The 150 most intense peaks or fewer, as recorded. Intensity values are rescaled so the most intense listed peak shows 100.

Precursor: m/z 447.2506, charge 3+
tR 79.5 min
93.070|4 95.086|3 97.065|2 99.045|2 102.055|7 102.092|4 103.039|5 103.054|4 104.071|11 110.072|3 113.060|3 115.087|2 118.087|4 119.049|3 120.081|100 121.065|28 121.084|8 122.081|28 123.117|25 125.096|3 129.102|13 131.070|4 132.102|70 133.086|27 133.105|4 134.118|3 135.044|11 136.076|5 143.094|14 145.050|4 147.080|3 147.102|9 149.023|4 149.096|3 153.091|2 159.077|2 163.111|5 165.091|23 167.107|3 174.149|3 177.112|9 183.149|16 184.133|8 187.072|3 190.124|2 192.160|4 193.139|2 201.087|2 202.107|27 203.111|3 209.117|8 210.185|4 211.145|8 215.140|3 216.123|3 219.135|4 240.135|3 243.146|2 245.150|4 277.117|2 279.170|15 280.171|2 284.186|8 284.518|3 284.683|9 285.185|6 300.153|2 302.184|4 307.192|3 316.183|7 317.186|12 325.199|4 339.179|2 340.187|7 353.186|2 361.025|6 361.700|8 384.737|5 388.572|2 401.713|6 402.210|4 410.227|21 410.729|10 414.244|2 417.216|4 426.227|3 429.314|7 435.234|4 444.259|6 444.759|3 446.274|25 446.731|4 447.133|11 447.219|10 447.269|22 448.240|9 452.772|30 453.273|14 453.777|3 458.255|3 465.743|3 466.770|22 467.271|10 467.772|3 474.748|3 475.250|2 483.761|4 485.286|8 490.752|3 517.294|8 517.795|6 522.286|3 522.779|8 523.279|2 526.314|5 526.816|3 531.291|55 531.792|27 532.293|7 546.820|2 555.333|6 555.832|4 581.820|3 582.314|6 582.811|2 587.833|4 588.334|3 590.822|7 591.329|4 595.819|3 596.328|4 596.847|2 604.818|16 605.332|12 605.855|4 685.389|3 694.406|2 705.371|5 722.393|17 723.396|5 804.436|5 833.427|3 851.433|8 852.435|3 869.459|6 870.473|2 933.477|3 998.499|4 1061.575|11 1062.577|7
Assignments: y1 +L at 132.102; y2 +F at 279.170; b3 +KER at 414.244; b6 +PPN at 722.393; b6^2 at 361.700; b7^2 +P at 410.227; b8^2 +I at 466.770; b9 +E at 1061.575; b9^2 at 531.291; b2-H2O at 240.135; b2-NH3^2 at 121.065; b6-NH3 at 705.371; b6-NH3^2 at 353.186; b7-NH3^2 at 401.713; b8-NH3^2 at 458.255; b9-H2O^2 at 522.286; b9-NH3^2 at 522.779; b10-H2O^2 at 595.819; internal PI-CO at 183.149; internal PI at 211.145; internal EF at 277.117; internal PIE at 340.187; Imm-E at 102.055; Imm-F at 120.081; Imm-F+i at 121.084; y1+i at 133.105; y2+i at 280.171; b7^2+i at 410.729; b8^2+i at 467.271; b8^2+2i at 467.772; b9-NH3^2+i at 523.279; b9^2+i at 531.792; b9^2+2i at 532.293; b6+i at 723.396; b9+i at 1062.577
Matches:
#1 KERPPNPIEFL	secure
PTMs: none; Formula: C62H98N16O17; Calculated monoisotopic mass: 1338.7296 Da; Precursor mass error: +0.3 ppm; Backbone bonds with an ion: 6 of 10; Order taken from the database: K1-R3, P4-N6

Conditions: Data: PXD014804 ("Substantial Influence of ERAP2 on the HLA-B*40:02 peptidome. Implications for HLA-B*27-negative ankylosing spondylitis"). This sample is of Homo sapiens origin. The sample: strain: HMy2.C1R transfected with HLA-B*40:02; material: B lymphoblastoid cells; extract: HLA class I-bound peptides (W6/32 immunoaffinity, acid elution). No protease digestion was performed before the peptides were measured. Fragmentation by HCD; spectra measured on Q Exactive.